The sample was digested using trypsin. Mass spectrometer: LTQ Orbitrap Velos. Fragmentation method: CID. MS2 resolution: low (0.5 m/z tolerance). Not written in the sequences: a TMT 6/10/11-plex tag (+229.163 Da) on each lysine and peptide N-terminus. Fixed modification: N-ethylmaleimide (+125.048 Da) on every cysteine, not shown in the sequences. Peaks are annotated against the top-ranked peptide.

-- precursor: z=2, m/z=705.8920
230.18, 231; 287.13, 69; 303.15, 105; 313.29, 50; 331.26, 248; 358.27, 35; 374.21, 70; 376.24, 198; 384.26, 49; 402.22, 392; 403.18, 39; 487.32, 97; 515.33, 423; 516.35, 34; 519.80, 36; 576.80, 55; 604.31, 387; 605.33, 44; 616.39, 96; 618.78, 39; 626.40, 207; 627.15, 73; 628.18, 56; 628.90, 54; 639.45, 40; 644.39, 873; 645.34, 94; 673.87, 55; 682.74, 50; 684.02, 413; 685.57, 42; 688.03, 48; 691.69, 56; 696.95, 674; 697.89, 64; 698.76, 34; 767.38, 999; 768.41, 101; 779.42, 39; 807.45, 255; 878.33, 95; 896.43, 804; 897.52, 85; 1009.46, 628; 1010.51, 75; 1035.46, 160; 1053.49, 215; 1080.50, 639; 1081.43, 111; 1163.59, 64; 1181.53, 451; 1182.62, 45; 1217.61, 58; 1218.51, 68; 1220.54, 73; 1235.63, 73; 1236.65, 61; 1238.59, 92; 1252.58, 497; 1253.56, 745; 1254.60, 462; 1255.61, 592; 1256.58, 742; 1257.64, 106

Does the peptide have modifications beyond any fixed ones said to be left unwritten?
No, none to report.

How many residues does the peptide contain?
The peptide has 7 residues.

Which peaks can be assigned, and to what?
303.15 is a1 | 331.26 is b1 | 358.27 is y1-H2O | 374.21 is a2 | 376.24 is y1 | 384.26 is b2-H2O | 402.22 is b2 | 403.18 is b2 isotope | 487.32 is a3 | 515.33 is b3 | 516.35 is b3 isotope | 604.31 is y2 | 605.33 is y2 isotope | 616.39 is a4 | 626.40 is b4-H2O | 644.39 is b4 | 645.34 is b4 isotope | 696.95 is precursor-H2O++ | 767.38 is y3 | 768.41 is y3 isotope | 779.42 is a5 | 807.45 is b5 | 878.33 is y4-H2O | 896.43 is y4 | 897.52 is y4 isotope | 1009.46 is y5 | 1010.51 is y5 isotope | 1035.46 is b6 | 1080.50 is y6 | 1081.43 is y6 isotope

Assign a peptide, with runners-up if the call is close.
TALEYCK - 0.99

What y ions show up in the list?
y1, y2, y3, y4, y5 and y6.